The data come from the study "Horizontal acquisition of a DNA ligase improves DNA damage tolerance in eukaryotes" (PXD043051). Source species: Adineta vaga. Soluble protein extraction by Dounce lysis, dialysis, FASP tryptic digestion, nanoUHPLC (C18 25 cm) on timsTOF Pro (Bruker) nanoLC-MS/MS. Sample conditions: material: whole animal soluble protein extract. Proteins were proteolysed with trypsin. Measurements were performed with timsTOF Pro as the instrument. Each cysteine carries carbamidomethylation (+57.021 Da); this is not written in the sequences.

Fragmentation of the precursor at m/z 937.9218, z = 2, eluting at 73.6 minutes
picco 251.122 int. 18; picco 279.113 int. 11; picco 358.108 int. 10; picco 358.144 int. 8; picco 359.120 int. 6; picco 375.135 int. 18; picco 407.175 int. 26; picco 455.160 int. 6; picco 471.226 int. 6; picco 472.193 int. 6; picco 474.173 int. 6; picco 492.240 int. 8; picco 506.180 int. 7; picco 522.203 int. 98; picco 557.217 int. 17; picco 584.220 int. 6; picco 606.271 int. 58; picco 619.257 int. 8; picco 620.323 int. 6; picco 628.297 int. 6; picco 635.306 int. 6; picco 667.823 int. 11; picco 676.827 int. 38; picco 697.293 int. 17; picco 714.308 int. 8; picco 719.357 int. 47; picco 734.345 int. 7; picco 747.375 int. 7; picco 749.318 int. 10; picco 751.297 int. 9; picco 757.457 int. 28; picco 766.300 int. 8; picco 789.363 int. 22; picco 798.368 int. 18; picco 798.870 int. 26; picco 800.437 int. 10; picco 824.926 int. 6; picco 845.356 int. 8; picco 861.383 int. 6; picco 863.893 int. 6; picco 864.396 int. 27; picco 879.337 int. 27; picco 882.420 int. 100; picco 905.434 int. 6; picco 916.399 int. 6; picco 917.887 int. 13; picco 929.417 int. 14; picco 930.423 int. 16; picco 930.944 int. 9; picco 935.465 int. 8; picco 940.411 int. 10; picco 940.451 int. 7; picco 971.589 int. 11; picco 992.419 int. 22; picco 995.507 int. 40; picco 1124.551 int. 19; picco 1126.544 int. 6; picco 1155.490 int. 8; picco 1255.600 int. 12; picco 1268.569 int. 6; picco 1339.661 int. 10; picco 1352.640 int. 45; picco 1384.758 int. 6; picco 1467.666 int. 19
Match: FMQDPMEIYIDNETK isolated at M+1
Match confidence: good
PTMs: none; Formula: C82H124N18O28S2; Neutral mass: 1873.829 Da (M+1 peak); Stretches of unproven order: D11-K15
Matched peaks: 606.271 = y5, 719.357 = y6 +I, 882.420 = y7 +Y, 995.507 = y8 +I, 1124.551 = y9 +E, 1255.600 = y10 +M, 628.297 = y10 2+, 1352.640 = y11 +P, 676.827 = y11 2+, 1467.666 = y12 +D, 734.345 = y12 2+, 798.368 = y13 2+ +Q, 863.893 = y14 2+ +M, 279.113 = b2 +FM, 407.175 = b3 +Q, 522.203 = b4 +D, 619.257 = b5 +P, 879.337 = b7 +ME, 992.419 = b8 +I, 1155.490 = b9 +Y, 1268.569 = b10 +I, 667.823 = y11-H2O 2+, 789.363 = y13-H2O 2+, 251.122 = a2, 358.144 = int. PME, 359.120 = int. DNE, 375.135 = int. MQD, 471.226 = int. PMEI, 747.375 = int. PMEIYI, 798.870 = y13 2+ isotope, 864.396 = y14 2+ isotope